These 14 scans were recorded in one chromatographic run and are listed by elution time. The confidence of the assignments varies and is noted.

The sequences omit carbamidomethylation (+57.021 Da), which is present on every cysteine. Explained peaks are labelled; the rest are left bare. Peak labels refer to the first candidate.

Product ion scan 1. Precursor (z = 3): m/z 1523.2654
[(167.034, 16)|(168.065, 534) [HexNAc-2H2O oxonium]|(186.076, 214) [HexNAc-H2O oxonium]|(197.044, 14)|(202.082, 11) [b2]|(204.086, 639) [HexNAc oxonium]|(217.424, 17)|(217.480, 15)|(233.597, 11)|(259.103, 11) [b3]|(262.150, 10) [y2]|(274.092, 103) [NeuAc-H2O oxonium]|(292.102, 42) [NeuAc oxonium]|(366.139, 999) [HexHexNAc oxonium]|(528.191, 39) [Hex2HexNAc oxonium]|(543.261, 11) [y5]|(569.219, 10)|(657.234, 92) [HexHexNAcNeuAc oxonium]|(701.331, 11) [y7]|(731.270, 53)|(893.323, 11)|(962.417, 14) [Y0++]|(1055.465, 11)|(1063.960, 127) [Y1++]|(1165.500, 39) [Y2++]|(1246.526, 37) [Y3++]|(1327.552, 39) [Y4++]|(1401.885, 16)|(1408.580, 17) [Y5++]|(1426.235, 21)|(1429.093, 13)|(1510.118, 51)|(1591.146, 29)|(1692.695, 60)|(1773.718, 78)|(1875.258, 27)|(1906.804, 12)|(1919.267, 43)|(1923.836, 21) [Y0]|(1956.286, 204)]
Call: NSGLYTCQAN[Glycan:HexNAc6Hex7NeuAc1]NSASGHSR 90%

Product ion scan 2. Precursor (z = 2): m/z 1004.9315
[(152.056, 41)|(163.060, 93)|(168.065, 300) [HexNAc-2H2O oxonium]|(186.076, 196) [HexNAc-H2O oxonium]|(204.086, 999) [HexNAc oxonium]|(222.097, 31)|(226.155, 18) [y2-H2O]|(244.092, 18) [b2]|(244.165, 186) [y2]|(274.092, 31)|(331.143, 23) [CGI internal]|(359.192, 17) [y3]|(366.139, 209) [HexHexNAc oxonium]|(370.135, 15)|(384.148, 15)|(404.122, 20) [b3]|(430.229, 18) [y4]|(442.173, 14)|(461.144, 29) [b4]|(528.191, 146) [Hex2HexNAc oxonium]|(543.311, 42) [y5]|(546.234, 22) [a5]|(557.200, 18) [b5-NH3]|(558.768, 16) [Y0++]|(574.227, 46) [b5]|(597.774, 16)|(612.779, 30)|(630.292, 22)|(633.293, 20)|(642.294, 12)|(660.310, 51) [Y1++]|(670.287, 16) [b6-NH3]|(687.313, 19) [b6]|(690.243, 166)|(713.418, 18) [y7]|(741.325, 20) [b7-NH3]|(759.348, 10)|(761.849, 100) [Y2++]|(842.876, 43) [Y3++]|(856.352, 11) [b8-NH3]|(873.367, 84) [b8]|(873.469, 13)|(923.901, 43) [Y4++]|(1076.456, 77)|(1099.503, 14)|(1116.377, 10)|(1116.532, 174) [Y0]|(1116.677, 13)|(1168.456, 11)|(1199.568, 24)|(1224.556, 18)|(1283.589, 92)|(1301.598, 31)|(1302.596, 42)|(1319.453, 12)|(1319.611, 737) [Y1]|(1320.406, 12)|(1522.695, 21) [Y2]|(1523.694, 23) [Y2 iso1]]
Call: N[Glycan:HexNAc2Hex3]ECGILADPK 90%

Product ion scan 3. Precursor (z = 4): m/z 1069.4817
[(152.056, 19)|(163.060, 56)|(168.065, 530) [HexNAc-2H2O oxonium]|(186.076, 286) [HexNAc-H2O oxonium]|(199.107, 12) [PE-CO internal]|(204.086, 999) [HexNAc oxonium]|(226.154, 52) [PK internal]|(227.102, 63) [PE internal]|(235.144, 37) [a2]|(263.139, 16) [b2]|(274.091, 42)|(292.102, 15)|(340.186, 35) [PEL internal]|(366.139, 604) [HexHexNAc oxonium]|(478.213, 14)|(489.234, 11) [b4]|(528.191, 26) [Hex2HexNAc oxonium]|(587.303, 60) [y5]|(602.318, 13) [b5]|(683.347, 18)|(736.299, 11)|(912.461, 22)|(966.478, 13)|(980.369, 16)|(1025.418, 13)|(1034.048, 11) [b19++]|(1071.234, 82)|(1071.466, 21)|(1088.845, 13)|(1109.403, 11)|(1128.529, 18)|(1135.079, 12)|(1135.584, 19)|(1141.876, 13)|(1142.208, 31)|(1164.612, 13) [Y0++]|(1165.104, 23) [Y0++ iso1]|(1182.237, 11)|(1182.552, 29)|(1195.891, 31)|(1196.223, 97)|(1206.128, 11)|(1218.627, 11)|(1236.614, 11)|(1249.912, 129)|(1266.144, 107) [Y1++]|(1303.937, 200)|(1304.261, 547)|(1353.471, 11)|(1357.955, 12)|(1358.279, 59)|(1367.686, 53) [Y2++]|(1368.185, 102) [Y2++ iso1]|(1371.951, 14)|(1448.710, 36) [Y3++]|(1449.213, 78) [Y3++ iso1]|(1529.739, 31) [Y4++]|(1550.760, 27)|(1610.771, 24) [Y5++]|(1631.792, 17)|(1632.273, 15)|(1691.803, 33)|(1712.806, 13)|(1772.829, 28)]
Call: VYPELPKPSISSNNSKPVEDK carrying about 1947 Da of N-glycan of unsettled composition 90%

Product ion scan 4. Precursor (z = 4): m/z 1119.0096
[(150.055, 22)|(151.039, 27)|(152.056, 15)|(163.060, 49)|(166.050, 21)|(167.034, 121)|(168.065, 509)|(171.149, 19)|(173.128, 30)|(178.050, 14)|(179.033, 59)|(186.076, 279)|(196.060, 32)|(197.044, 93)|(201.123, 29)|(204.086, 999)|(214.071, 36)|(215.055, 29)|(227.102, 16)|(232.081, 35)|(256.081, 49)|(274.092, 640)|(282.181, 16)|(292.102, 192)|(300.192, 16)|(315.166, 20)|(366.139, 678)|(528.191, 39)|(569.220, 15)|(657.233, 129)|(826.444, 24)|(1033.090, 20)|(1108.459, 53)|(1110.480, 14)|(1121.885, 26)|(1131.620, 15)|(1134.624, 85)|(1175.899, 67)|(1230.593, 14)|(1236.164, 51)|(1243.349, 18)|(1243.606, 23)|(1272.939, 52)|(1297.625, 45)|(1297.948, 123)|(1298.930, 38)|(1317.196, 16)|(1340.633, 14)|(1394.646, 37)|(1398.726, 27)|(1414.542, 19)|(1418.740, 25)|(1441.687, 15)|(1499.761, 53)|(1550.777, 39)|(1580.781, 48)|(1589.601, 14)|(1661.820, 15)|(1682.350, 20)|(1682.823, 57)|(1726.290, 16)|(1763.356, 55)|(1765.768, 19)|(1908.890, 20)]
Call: unidentified

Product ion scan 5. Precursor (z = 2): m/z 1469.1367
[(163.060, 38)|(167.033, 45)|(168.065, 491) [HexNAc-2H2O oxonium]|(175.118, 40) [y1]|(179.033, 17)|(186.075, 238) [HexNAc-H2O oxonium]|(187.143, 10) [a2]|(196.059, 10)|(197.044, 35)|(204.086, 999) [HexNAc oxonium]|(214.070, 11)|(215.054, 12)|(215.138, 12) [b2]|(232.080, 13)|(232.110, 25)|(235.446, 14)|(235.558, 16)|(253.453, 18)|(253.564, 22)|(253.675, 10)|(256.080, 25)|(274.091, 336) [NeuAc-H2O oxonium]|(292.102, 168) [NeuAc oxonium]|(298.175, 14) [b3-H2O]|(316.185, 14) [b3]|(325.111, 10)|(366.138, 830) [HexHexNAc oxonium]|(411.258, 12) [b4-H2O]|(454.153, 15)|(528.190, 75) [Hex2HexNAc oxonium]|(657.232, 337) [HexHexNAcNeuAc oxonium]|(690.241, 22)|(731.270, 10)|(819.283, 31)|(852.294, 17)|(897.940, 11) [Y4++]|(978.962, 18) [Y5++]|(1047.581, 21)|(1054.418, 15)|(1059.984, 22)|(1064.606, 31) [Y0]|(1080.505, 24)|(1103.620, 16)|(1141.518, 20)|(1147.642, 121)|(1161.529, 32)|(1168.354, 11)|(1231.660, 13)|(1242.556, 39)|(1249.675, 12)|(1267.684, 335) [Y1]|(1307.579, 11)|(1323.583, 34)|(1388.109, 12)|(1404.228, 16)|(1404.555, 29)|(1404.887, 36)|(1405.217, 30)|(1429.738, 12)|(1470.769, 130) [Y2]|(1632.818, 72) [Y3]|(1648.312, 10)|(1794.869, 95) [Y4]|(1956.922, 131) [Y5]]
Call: TLTLFN[Glycan:HexNAc3Hex6NeuAc1]VTR 90%

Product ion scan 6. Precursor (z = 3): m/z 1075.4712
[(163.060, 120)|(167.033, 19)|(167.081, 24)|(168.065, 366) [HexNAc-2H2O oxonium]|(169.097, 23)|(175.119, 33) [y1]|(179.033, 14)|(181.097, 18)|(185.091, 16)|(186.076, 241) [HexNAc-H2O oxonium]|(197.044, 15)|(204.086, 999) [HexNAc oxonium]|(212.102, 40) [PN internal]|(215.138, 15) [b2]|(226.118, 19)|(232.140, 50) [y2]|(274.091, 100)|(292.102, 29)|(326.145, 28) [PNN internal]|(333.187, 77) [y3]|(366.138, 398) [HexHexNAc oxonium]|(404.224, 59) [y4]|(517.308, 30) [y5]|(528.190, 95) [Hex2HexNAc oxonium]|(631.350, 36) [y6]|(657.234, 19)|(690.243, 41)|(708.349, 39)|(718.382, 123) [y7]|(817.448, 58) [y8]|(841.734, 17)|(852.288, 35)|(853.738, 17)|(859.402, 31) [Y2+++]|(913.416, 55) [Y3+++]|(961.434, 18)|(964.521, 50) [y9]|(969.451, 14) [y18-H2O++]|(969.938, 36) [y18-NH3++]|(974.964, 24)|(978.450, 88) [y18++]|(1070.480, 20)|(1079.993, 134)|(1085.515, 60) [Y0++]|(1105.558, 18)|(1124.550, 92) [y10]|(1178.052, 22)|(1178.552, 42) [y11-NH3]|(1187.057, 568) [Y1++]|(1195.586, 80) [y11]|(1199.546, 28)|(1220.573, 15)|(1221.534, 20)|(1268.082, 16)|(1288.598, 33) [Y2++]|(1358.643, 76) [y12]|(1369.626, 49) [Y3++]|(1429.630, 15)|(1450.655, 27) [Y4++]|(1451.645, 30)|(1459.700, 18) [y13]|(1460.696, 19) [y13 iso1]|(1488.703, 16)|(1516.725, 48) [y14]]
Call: ITPNNNGTYACFVSNLATGR, glycosylated (about 1054 Da of glycan, composition uncertain) 90%

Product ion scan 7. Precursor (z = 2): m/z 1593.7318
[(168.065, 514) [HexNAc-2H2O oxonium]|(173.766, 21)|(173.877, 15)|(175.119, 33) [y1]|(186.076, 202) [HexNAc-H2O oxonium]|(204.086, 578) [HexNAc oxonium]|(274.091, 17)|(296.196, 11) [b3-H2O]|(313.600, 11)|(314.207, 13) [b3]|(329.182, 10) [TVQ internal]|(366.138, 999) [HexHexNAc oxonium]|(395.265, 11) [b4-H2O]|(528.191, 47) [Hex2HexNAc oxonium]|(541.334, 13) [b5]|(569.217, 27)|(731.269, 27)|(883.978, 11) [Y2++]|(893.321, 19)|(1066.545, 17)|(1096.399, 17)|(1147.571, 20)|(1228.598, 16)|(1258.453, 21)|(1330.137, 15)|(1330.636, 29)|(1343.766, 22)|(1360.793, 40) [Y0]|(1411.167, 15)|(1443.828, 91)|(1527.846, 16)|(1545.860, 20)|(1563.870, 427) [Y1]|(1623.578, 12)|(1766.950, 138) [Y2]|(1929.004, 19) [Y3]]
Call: VITVQVAN[Glycan:HexNAc5Hex5]FTLR 90%

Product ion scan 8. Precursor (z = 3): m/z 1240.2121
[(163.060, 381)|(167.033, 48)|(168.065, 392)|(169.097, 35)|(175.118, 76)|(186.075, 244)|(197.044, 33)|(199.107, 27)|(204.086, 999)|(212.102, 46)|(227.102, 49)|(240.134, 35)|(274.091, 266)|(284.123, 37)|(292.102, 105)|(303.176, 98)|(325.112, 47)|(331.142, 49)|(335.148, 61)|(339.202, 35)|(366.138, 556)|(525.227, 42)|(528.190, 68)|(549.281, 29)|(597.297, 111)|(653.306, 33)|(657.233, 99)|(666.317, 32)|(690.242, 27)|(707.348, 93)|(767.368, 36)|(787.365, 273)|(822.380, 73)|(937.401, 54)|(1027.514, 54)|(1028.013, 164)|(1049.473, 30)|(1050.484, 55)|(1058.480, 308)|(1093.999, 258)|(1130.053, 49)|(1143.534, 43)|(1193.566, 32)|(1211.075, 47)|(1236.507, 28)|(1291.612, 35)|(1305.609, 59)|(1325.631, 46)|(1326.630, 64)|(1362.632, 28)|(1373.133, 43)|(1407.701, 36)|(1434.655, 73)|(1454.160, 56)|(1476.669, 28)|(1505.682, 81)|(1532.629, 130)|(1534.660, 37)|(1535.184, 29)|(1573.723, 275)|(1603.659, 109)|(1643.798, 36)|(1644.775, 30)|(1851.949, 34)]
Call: unidentified

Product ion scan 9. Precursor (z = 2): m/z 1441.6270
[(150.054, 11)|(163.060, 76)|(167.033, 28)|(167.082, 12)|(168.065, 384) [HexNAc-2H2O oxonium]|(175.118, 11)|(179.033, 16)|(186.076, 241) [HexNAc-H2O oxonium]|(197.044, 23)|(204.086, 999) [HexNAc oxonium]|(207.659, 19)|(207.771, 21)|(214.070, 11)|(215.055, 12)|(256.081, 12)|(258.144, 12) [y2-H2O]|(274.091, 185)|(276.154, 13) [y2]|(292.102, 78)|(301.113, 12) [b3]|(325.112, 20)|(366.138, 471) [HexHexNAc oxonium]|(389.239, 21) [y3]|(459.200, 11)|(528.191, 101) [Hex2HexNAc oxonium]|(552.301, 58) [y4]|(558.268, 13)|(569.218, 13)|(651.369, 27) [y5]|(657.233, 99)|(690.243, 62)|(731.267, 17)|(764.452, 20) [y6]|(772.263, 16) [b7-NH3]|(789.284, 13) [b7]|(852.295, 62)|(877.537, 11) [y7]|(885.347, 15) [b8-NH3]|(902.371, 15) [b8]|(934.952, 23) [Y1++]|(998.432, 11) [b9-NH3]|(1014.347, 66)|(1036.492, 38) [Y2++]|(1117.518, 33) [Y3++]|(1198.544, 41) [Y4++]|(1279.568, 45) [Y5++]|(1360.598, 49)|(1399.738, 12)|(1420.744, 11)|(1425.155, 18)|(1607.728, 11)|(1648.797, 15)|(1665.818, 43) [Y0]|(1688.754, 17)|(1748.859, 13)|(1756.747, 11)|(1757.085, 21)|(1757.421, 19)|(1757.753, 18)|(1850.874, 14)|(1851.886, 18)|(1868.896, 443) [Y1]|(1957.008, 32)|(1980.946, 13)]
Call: DNATEEEILVYLEK carrying about 1216 Da of N-glycan of unsettled composition 90%

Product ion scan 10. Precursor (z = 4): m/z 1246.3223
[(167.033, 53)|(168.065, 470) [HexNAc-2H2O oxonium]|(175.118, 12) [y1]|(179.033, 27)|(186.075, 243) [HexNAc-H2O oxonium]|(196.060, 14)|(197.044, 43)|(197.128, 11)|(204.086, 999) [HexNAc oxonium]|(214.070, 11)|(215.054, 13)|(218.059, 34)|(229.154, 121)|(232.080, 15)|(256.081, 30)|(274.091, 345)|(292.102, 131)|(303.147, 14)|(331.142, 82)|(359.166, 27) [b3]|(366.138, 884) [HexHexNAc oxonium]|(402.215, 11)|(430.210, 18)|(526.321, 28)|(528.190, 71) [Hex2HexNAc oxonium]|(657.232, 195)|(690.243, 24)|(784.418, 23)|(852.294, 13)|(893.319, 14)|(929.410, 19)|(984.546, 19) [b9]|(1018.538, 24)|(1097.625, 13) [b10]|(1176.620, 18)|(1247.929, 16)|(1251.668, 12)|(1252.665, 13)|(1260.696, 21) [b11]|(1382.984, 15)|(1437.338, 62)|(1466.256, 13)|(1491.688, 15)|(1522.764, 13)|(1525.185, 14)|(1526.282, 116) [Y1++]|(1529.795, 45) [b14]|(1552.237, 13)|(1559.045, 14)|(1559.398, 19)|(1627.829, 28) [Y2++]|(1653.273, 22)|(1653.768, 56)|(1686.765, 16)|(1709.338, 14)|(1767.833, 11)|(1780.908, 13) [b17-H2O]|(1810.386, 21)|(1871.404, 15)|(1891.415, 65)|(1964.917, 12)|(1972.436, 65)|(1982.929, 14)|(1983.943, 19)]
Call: RSDSVILNVLYGPDAPTISPLNTSYR, glycosylated (about 2134 Da of glycan, composition uncertain) 90%

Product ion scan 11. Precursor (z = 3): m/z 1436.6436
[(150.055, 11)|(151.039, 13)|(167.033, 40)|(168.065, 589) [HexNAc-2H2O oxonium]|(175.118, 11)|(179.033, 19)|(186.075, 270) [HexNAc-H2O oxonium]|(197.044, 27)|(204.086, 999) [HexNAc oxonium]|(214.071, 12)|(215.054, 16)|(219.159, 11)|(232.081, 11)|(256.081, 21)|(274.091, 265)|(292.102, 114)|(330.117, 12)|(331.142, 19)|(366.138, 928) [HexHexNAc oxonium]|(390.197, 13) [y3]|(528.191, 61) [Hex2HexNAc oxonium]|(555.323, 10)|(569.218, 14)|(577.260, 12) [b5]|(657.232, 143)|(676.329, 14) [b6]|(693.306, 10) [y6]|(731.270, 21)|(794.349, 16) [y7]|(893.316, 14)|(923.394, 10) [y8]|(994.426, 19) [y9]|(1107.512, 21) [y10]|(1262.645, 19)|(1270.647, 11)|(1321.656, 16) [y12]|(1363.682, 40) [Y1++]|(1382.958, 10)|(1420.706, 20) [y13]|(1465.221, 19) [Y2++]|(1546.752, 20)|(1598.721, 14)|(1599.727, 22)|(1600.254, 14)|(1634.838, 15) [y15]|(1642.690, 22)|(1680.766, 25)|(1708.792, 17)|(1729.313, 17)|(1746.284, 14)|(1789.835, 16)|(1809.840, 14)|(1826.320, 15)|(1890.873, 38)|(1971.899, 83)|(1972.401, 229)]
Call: ADDKFVNVTIVTILAETTSDNEK, glycosylated (about 1785 Da of glycan, composition uncertain) 90%

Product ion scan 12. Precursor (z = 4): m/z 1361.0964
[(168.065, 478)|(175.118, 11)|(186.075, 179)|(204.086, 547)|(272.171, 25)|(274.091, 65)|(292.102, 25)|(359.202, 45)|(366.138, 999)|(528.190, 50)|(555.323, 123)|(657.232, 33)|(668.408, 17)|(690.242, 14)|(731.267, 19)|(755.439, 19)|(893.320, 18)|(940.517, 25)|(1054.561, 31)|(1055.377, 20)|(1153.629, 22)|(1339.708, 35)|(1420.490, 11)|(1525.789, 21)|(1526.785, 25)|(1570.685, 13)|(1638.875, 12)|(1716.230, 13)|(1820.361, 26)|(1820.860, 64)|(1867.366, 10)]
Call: no confident match

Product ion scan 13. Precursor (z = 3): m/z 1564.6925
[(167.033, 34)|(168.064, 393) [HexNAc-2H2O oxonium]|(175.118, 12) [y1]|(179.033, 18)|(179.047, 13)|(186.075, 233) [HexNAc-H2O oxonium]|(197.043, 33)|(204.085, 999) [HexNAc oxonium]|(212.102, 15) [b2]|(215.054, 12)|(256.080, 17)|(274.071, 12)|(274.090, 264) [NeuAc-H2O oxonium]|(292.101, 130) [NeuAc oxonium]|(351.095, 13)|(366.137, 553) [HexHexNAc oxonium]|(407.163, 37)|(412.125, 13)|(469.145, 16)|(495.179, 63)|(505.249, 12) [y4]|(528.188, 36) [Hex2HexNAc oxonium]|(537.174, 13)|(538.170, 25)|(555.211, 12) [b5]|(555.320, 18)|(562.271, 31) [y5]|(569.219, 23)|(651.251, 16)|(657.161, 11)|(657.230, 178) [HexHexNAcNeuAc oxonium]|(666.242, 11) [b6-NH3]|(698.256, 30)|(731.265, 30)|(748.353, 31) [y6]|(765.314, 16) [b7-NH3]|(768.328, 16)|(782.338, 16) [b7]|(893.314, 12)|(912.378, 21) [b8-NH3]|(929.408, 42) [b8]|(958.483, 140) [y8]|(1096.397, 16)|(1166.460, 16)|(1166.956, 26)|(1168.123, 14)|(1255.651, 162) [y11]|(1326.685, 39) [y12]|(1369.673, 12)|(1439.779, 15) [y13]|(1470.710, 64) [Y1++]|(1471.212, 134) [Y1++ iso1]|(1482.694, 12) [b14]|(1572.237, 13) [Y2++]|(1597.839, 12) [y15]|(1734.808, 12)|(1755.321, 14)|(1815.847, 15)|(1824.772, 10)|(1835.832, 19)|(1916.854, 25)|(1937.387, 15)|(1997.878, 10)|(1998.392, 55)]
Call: NPNNDQVFPN[Glycan:HexNAc5Hex4NeuAc1]GTLAPSIPIWGGSWR 90%

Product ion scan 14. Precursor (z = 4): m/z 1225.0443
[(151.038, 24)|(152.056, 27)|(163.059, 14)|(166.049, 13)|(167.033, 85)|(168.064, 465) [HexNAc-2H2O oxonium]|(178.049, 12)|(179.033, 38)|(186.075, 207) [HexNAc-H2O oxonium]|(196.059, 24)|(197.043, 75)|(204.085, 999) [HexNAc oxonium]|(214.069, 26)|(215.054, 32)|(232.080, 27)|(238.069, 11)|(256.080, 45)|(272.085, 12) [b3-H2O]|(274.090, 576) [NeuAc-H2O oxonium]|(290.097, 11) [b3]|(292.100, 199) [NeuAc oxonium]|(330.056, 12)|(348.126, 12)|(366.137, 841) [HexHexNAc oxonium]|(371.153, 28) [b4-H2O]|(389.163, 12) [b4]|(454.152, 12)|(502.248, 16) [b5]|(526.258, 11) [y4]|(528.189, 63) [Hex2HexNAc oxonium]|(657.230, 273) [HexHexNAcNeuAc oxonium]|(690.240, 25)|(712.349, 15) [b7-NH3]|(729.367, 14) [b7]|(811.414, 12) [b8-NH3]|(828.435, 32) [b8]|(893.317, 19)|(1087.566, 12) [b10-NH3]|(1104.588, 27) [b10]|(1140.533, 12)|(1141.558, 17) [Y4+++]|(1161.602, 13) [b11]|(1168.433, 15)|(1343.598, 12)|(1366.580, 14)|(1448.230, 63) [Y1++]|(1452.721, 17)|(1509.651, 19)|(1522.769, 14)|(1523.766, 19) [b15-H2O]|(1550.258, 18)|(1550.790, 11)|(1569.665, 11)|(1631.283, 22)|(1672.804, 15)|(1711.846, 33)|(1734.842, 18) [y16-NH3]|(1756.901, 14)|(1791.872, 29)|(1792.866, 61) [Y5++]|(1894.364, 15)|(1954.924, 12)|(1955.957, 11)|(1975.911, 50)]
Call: SDSVILNVLYGPDAPTISPLN[Glycan:HexNAc4Hex5NeuAc2]TSYR 90%

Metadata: Proteins were cut into peptides with trypsin. Method used for fragmentation: HCD.